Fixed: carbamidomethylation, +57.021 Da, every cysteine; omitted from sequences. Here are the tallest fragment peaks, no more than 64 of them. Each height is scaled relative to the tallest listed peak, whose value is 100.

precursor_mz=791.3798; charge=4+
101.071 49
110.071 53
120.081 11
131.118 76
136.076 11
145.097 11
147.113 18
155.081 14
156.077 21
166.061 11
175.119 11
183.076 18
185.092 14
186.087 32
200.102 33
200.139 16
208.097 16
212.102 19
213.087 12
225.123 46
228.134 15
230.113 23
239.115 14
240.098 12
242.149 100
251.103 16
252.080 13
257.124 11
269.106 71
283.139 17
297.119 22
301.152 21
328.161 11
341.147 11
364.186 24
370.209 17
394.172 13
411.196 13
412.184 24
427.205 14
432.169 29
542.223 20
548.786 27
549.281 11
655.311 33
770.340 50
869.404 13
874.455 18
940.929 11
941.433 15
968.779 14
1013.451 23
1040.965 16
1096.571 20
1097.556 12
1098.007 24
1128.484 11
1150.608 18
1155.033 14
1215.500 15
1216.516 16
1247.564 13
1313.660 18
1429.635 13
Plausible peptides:
- LQQTAQANLNAENSLHTLSDGSVDIDRDH: 99%
Modifications: none
Molecular formula: C129H208N42O51
Calculated mass: 3161.4974 Da
Error: -2.3 ppm
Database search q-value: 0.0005
Neutral mass: 3161.490 Da
Order not shown by the fragments: L1-Q2, T4-L9, A11-E12, N13-H16, T17-L18, G21-S22, R27-D28
Identified fragments: 101.071 Imm-Q | 110.071 Imm-H | 156.077 y1 | 225.123 b2-NH3 | 242.149 b2 | 328.161 y5²⁺ | 370.209 b3 | 427.205 y3 | 542.223 y4 | 655.311 y5 | 770.340 y6 | 869.404 y7 | 940.929 y17²⁺ | 941.433 y17²⁺ isotope | 1013.451 y9 | 1040.965 y19²⁺ | 1098.007 y20²⁺ | 1128.484 y10 | 1215.500 y11 | 1429.635 y13

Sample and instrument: The proteins underwent trypsin digestion. For these measurements the instrument was Q Exactive and fragmentation was done by HCD.